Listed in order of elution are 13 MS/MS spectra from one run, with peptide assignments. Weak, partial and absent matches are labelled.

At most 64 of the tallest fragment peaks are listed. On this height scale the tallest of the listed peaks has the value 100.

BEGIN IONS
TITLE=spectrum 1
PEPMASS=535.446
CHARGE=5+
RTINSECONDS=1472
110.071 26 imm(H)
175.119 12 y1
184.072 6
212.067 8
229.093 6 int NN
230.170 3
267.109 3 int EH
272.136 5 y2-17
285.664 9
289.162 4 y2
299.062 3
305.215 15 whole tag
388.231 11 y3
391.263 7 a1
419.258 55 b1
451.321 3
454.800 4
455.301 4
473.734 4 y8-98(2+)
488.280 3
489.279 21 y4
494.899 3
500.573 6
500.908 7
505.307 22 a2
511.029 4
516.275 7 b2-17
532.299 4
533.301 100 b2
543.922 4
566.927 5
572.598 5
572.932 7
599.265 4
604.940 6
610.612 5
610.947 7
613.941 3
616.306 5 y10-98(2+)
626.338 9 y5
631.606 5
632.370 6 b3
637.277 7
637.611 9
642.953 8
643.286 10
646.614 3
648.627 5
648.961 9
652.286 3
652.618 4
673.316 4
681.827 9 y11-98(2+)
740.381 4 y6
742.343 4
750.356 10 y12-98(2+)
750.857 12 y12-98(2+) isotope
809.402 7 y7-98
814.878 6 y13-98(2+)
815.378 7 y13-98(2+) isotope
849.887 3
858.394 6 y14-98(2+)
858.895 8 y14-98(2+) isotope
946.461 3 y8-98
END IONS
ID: (tmtpro)-NNVNNSEHMREHS(ph)NHTVNR [firm, 99%]
Monoisotopic mass: 2672.1948 Da
Backbone bonds with an ion: 9 of 18
Residues the ladder does not order: N4-S13

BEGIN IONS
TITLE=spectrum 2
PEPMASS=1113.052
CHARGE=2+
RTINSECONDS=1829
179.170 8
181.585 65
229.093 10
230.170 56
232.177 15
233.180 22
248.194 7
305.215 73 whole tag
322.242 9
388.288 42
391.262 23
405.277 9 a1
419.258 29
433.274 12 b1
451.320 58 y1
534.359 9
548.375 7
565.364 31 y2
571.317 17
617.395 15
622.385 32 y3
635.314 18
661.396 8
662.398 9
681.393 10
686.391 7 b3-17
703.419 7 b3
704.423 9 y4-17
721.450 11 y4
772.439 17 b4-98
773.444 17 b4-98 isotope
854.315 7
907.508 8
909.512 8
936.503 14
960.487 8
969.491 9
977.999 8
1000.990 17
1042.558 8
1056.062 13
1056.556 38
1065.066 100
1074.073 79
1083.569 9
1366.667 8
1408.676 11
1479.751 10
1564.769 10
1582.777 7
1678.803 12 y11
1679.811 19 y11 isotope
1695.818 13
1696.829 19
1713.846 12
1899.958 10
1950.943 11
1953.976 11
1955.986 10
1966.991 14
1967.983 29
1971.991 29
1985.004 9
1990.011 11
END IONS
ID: (tmtpro)-QNRS(ph)YENNNVGNK(tmtpro) [firm, 98%]
Monoisotopic mass: 2224.0883 Da
Backbone bonds with an ion: 7 of 12
Residues the ladder does not order: S4-N9

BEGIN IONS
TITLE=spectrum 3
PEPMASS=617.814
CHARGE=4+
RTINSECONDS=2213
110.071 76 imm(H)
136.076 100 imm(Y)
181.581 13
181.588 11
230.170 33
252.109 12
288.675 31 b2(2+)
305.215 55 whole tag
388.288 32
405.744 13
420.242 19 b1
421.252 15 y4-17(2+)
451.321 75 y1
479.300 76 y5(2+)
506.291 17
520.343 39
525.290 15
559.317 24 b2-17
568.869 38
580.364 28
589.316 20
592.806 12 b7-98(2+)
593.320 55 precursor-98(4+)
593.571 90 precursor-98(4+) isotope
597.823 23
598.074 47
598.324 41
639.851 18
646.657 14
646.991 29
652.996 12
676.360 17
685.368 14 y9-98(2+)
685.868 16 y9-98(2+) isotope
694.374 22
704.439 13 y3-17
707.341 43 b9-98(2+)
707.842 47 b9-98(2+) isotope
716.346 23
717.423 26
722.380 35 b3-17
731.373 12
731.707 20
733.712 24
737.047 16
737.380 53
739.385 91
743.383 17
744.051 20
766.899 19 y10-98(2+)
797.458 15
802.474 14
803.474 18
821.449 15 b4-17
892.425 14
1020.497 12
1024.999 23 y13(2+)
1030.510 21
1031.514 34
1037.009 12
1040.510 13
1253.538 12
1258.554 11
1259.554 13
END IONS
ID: (tmtpro)-DRYVYNS(ph)NDVHNRK(tmtpro) [firm, 99%]
Monoisotopic mass: 2467.2255 Da
Backbone bonds with an ion: 4 of 13
Residues the ladder does not order: Y3-D9, V10-R13

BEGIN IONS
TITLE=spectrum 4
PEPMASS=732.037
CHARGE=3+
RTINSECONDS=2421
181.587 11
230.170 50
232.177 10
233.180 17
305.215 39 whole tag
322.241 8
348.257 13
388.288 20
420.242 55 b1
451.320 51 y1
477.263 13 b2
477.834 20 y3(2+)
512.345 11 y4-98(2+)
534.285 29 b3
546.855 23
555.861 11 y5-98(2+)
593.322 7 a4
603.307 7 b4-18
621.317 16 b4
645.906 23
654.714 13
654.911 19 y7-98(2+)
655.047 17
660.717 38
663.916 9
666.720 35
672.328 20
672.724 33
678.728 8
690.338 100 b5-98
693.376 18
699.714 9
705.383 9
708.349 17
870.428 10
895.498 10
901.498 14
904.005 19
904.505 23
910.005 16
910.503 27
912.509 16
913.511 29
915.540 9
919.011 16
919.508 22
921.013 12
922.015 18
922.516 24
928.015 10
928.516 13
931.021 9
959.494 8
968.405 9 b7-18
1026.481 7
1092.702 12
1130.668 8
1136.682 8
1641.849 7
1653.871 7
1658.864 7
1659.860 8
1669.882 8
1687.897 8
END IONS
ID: (tmtpro)-DGGSS(ph)PTSS(ph)AK(tmtpro)K(tmtpro) [good, 85%] / (tmtpro)-DGGSSPT(ph)SS(ph)AK(tmtpro)K(tmtpro) [speculative, 5%]
The fragments leave the site open.
Monoisotopic mass: 2193.0901 Da
Backbone bonds with an ion: 6 of 11
Residues the ladder does not order: S5-S9, A10-K11

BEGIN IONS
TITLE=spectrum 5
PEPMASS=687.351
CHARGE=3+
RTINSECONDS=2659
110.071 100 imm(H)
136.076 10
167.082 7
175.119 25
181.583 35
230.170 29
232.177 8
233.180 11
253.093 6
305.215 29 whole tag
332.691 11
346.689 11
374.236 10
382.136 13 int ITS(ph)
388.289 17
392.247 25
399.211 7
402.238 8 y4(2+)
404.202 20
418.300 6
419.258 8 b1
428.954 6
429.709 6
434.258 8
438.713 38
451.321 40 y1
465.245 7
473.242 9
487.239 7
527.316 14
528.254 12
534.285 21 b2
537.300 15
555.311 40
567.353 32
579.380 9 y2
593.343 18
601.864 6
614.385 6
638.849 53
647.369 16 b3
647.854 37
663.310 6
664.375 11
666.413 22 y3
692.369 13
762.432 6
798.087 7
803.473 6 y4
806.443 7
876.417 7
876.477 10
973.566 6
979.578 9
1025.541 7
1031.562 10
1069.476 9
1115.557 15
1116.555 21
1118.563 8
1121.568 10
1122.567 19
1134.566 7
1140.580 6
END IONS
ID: (tmtpro)-NDITS(ph)NDIHSQK(tmtpro) [tentative, 55%] / (tmtpro)-NDIT(ph)SNDIHSQK(tmtpro) [tentative, 45%]
The fragments leave the site open.

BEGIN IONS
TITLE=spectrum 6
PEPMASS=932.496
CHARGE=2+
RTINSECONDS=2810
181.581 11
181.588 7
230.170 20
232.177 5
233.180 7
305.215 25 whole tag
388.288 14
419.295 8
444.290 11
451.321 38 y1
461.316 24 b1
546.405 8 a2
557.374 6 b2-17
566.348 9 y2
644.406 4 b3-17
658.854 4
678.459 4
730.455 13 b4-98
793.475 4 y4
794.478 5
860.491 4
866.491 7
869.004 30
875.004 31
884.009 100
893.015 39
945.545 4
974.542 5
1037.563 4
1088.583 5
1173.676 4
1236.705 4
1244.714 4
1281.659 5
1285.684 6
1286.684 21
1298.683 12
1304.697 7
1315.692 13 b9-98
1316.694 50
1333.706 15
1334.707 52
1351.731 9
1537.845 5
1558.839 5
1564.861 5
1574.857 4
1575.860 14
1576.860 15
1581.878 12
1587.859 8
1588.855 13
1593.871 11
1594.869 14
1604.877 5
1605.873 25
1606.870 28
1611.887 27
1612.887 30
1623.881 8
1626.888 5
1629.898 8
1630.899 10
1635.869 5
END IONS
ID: (tmtpro)-RISS(ph)NENLDK(tmtpro) [fair, 80%] / (tmtpro)-RIS(ph)SNENLDK(tmtpro) [speculative, 10%]
The fragments leave the site open.

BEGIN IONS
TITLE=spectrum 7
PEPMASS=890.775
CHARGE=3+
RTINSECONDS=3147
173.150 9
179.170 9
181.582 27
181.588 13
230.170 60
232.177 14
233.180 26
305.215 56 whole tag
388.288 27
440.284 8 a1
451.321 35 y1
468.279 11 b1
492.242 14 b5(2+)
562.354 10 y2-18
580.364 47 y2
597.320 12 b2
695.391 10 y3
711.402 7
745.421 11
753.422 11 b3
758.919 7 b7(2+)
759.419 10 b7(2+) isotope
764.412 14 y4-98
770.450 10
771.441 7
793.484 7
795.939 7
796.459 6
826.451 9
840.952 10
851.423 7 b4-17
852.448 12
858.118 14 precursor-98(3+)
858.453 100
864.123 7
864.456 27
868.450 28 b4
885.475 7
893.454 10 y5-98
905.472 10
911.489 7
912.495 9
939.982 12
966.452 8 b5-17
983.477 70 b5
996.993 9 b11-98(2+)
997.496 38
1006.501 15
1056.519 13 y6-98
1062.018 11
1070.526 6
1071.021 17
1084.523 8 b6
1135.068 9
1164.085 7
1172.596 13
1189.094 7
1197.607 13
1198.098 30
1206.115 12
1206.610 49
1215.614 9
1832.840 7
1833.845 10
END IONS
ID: (tmtpro)-YERDDTK(tmtpro)YES(ph)DEK(tmtpro) [firm, 99%]
Monoisotopic mass: 2669.3043 Da
Backbone bonds with an ion: 10 of 12
Residues the ladder does not order: Y8-S10

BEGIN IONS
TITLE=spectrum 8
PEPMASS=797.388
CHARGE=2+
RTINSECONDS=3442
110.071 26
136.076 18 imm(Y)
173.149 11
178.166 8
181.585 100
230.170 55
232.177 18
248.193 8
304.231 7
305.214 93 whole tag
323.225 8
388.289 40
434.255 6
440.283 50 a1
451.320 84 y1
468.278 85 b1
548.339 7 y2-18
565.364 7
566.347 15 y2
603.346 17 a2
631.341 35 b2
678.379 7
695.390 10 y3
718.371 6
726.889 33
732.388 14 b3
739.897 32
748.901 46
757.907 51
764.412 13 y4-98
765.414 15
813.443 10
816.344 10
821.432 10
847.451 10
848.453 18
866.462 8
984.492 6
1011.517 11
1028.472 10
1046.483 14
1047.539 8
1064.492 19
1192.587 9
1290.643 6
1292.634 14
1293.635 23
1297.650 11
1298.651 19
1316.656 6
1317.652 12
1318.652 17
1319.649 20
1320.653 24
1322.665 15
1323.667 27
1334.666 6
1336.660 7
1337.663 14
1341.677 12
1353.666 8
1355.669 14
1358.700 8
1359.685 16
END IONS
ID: (tmtpro)-YYTS(ph)EDK(tmtpro) [firm, 99%]
Monoisotopic mass: 1592.7621 Da
Backbone bonds with an ion: 6 of 6
Residues the ladder does not order: none

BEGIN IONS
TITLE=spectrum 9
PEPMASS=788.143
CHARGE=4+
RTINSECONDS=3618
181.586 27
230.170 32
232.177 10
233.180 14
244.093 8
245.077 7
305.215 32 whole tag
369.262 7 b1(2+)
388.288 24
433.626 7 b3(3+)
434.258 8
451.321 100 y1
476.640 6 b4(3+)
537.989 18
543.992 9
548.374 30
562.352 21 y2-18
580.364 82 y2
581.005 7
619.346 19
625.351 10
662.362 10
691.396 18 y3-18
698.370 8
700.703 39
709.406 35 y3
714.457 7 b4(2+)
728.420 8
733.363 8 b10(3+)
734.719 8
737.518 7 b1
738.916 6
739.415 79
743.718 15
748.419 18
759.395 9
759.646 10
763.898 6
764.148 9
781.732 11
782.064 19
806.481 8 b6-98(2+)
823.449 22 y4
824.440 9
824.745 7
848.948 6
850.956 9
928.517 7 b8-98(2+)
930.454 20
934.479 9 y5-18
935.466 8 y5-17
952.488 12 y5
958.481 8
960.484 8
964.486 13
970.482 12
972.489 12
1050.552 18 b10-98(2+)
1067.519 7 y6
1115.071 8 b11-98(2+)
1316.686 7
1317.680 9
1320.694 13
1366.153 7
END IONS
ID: (tmtpro)-K(tmtpro)K(tmtpro)EES(ph)DEDEDENEEK(tmtpro) [firm, 99%]
Monoisotopic mass: 3148.5443 Da
Backbone bonds with an ion: 9 of 14
Residues the ladder does not order: K2-E3, S5-E9

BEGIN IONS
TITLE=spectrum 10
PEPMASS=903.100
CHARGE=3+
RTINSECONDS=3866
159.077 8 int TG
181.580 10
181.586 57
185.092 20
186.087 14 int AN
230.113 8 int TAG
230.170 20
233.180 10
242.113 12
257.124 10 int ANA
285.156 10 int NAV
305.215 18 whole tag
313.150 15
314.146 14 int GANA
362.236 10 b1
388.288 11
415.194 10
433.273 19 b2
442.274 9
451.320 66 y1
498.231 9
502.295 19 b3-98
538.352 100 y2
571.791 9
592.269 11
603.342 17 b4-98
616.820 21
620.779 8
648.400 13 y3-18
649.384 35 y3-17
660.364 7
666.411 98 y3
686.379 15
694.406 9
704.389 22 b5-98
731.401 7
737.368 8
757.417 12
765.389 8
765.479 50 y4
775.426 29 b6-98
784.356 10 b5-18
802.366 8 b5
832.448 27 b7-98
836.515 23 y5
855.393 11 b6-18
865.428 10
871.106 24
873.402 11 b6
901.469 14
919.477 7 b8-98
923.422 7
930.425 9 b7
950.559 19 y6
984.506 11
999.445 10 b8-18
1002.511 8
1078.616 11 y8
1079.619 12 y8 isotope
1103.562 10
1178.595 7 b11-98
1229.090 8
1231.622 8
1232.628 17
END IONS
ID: (tmtpro)-GAS(ph)TTAGSTTGAT(ph)TGANAVQSK(tmtpro) [tentative, 40%] / (tmtpro)-GAS(ph)TTAGSTTGATT(ph)GANAVQSK(tmtpro) [speculative, 30%] / (tmtpro)-GAS(ph)TTAGSTT(ph)GATTGANAVQSK(tmtpro) [speculative, 10%] / (tmtpro)-GAS(ph)TTAGST(ph)TGATTGANAVQSK(tmtpro) [speculative, 5%]
The fragments leave the site open.

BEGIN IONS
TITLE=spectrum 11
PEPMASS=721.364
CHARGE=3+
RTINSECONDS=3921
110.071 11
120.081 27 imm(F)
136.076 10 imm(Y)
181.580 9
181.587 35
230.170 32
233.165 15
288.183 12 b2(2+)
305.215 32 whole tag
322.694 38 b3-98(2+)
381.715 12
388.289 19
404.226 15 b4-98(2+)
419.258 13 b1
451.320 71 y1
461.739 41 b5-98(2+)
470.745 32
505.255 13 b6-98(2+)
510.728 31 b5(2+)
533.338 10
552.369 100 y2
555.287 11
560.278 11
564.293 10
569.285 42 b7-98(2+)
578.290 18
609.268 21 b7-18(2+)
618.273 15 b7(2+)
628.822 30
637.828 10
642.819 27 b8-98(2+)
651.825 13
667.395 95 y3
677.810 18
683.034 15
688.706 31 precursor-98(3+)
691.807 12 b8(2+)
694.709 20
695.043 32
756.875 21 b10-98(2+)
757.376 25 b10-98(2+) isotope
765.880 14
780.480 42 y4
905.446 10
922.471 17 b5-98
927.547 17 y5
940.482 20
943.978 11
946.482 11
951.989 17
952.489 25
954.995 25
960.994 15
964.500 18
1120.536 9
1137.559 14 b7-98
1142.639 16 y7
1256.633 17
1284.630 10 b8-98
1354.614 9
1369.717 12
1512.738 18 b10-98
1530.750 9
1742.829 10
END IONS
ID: (tmtpro)-NRS(ph)YDSQFIDTK(tmtpro) [firm, 99%]
Monoisotopic mass: 2161.0702 Da
Backbone bonds with an ion: 8 of 11
Residues the ladder does not order: S3-D5, S6-Q7

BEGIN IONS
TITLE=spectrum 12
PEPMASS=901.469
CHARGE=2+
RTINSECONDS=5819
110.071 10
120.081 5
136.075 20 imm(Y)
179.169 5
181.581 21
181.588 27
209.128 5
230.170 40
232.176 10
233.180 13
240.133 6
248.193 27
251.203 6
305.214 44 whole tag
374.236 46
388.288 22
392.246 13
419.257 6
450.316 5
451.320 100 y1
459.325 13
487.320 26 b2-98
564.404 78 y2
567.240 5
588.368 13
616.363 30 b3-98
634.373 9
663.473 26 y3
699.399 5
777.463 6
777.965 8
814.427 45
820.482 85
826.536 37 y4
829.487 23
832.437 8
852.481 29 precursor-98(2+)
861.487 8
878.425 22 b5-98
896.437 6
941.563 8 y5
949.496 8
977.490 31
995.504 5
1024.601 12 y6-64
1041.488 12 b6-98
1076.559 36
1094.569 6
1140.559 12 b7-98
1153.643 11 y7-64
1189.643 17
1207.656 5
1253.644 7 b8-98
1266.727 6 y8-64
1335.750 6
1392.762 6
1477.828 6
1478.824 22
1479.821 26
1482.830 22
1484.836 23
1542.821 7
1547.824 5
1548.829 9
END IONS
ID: (tmtpro)-S(ph)LEM(ox)DYVLK(tmtpro) [firm, 99%]
Monoisotopic mass: 1800.9230 Da
Backbone bonds with an ion: 5 of 8
Residues the ladder does not order: S1-M4

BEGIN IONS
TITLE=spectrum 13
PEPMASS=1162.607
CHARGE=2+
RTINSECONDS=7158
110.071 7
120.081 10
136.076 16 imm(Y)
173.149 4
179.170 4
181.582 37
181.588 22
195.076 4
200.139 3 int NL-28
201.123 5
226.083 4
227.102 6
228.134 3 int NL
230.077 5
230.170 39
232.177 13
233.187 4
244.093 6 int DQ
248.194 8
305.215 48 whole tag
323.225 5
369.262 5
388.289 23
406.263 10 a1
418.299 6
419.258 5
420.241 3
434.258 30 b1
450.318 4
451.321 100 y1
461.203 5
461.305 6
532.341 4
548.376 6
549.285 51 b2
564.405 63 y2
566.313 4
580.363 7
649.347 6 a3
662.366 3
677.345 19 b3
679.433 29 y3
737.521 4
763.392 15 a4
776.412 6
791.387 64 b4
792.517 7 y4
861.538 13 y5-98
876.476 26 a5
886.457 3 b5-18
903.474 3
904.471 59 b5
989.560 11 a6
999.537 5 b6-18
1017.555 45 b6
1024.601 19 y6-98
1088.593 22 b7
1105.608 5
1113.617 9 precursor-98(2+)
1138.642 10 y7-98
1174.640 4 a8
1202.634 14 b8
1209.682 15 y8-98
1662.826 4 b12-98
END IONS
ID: (tmtpro)-EDQNLLANYS(ph)IDIK(tmtpro) [firm, 99%]
Monoisotopic mass: 2323.1958 Da
Backbone bonds with an ion: 12 of 13
Residues the ladder does not order: Y9-S10

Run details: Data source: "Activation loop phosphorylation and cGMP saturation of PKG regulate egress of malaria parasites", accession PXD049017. This sample is of Plasmodium falciparum 3D7 origin. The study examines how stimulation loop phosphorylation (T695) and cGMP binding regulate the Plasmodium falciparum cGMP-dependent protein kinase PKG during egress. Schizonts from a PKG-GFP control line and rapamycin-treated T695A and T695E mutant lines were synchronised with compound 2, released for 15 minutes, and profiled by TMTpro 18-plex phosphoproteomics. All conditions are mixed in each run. Sample conditions: strain: 3D7; material: schizonts; treatment: compound 2 for 2 h then washout for 15 min; extract: phosphopeptides (SMOAC TiO2 and Fe-NTA), high pH reversed-phase fraction; tmt mix: PKG-GFP control, pkg T695A and pkg T695E lines (rapamycin treated), 3 biological x 2 technical replicates; fraction: 4. Protein cleavage by trypsin. The spectra come from Orbitrap Eclipse, and fragmentation was by HCD.